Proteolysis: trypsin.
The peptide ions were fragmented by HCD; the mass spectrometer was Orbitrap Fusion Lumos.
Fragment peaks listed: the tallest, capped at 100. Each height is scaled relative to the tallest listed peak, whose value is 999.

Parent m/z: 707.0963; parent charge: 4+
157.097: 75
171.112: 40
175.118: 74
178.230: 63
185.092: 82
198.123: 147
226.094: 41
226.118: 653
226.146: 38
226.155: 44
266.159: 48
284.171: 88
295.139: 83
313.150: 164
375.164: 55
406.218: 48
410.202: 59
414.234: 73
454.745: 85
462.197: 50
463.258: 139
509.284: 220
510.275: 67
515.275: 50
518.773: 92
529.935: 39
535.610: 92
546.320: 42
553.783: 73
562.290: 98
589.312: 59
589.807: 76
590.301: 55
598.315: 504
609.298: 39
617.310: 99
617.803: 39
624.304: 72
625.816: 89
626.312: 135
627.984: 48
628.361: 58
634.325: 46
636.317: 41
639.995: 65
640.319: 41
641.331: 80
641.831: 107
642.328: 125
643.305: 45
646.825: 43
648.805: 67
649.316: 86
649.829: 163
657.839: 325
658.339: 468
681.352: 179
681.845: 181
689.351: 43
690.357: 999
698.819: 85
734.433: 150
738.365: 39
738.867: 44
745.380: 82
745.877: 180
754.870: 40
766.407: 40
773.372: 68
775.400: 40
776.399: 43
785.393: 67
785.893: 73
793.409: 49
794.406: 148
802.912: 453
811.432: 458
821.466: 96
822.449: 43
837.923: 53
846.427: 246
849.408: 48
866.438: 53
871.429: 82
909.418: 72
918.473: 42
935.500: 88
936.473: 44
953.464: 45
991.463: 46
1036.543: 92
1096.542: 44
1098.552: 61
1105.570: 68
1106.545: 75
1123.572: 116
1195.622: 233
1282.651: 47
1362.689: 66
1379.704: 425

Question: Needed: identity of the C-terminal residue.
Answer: Lysine, written K.

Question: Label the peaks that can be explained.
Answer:
* 284.171 = y2 +HK
* 509.284 = y4 +PQ
* 734.433 = y6 +PK
* 821.466 = y7 +S
* 935.500 = y8 +N
* 1195.622 = y10 +PY
* 598.315 = y10^2
* 1282.651 = y11 +S
* 641.831 = y11^2
* 1379.704 = y12 +P
* 690.357 = y12^2
* 802.912 = y14^2 +PQ
* 535.610 = y14^3
* 846.427 = y15^2 +S
* 171.112 = b2 +AV
* 414.234 = b4 +KD
* 628.361 = b6 +TL
* 266.159 = y2-H2O
* 918.473 = y8-NH3
* 589.312 = y10-H2O^2
* 1362.689 = y12-NH3
* 681.352 = y12-H2O^2
* 681.845 = y12-NH3^2
* 745.380 = y13-H2O^2
* 745.877 = y13-NH3^2
* 794.406 = y14-NH3^2
* 837.923 = y15-NH3^2
* 811.432 = b8-H3PO4
* 406.218 = b8-H3PO4^2
* 454.745 = b9-H3PO4^2
* 1036.543 = b10-H3PO4
* 518.773 = b10-H3PO4^2
* 1123.572 = b11-H3PO4
* 562.290 = b11-H3PO4^2
* 157.097 = int SP-CO
* 185.092 = int SP
* 198.123 = int PQ-CO
* 226.118 = int PQ
* 226.155 = int PK
* 295.139 = int PQS-H2O
* 313.150 = int PQS
* 375.164 = int PYN
* 410.202 = int PQSP
* 462.197 = int SPYN
* 642.328 = y11^2 13C

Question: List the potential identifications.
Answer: AVKDTLS[+79.9663]NPQSPQPSPYNSPKPQHK
Conf.: fairly confident
Also possible: n/a

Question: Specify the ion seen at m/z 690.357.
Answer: The peak at m/z 690.357 belongs to y12^2, i.e. the last 12 residues (PSPYNSPKPQHK), charge 2+.

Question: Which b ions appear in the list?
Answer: b2, b4 and b6.